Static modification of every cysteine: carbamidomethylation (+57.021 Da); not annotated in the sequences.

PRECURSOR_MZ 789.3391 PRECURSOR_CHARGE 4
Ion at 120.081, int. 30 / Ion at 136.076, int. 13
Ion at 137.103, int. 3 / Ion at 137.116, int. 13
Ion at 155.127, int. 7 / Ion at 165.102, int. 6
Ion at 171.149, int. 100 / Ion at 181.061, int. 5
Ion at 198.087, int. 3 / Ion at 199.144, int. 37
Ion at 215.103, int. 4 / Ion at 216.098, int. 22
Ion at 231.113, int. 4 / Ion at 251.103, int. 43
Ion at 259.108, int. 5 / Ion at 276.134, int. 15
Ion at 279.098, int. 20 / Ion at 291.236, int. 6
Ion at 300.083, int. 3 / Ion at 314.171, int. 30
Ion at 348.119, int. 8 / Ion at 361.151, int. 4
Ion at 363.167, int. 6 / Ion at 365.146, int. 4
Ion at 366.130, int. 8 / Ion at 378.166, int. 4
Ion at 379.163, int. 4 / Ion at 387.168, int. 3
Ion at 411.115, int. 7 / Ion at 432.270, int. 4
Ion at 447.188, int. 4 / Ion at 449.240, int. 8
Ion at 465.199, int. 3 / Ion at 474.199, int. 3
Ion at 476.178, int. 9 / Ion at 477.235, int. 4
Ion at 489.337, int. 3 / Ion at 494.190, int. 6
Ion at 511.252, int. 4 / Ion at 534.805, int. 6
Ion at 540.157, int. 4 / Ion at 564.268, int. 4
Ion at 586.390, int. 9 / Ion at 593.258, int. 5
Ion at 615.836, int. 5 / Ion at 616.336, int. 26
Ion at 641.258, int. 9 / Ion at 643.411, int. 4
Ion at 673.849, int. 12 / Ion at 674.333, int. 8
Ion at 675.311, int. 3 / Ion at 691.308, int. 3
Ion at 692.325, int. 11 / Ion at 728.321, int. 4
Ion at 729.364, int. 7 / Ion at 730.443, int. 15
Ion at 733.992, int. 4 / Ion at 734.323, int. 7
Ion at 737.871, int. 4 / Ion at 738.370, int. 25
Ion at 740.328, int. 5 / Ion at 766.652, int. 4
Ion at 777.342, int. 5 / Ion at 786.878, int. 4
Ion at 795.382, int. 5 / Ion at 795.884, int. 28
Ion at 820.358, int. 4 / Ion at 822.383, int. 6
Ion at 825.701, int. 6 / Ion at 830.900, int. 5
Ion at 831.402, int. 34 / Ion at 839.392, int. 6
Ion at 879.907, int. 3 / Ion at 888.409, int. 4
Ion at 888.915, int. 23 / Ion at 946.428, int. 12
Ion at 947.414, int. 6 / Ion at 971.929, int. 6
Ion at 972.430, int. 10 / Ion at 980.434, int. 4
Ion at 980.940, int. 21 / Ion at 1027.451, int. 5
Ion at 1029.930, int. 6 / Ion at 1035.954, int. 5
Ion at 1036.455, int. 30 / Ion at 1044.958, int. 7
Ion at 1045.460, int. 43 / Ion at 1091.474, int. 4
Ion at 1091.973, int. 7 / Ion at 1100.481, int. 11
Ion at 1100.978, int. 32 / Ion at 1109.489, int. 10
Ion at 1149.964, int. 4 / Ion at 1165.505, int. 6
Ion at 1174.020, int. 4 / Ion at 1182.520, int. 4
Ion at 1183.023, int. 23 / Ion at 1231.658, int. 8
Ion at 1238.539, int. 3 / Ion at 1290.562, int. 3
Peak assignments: imm(F) = 120.08; imm(Y) = 136.08; y1-H2O = 137.12; y1 = 155.13; a2 = 171.15; SQ-H2O internal = 198.09; b2 = 199.14; VD internal = 215.10; SQ internal = 216.10; YS internal = 251.10; QF internal = 276.13; DY internal = 279.10; y2 = 291.24; b3 = 314.17; DYS-H2O internal = 348.12; YSQ-H2O internal = 361.15; SQF internal = 363.17; DYS internal = 366.13; VDY internal = 378.17; YSQ internal = 379.16; PPTK(+8) internal = 432.27; a4 = 449.24; VDYS internal = 465.20; b4 = 477.24; y4 = 489.34; DYSQ internal = 494.19; y10²⁺ = 534.81; b5 = 564.27; y5 = 586.39; y11²⁺ = 616.34; y6 = 643.41; y12²⁺ = 673.85; b6 = 692.33; y13-H2O²⁺ = 729.36; y7 = 730.44; y13²⁺ = 738.37; y14-H2O²⁺ = 786.88; y14²⁺ = 795.88; y15²⁺ = 831.40; b7 = 839.39; y16-H2O²⁺ = 879.91; y16²⁺ = 888.92; y17²⁺ = 946.43; y18-H3PO4²⁺ = 980.94; y18²⁺ = 1029.93; y19-H3PO4²⁺ = 1045.46; y20-H3PO4²⁺ = 1109.49; y20-NH3²⁺ = 1149.96; b10-H3PO4 = 1165.51; y21-H3PO4²⁺ = 1183.02; y11 = 1231.66; y23-H3PO4²⁺ = 1290.56
Plausible peptides: {"VVDYSQFQES(ph)DDADEDYGR(+10)DSGPPTK(+8)K(+8)": "99%"}
Calculated monoisotopic mass: 3153.3298 Da | Error: -0.8 ppm | From protein: Nuclear ubiquitous casein and cyclin-dependent kinase substrate 1 (NUCKS1, Q9H1E3) | Protein positions: 10-36 | Observed mass: 3153.327 Da | Order not shown by the fragments: Q8-E9, G18-D20, P24-T25

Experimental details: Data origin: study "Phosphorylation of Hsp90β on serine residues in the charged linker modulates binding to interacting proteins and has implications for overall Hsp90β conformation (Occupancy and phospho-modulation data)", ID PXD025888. Sample from Homo sapiens. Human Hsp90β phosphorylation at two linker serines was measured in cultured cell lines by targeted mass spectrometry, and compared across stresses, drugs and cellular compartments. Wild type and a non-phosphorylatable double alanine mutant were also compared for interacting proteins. Measurements were performed with Orbitrap Fusion as the instrument.